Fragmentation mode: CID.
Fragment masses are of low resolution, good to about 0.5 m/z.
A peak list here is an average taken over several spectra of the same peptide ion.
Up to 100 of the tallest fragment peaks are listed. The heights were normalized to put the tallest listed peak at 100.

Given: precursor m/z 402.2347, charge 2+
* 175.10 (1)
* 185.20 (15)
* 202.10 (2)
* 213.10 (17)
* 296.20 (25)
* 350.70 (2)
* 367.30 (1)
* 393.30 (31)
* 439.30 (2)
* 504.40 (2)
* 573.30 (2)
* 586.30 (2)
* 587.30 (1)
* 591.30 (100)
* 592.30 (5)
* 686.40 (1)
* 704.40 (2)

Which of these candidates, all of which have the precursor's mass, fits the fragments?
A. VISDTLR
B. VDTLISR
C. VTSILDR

The answer is A, VISDTLR.

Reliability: secure
Explained peaks: 175.10 [y1] | 504.40 [y4] | 591.30 [y5] | 296.20 [y5 2+] | 213.10 [b2] | 573.30 [y5-H2O] | 686.40 [y6-H2O] | 185.20 [a2] | 393.30 [p-H2O 2+] | 592.30 [y5 isotope]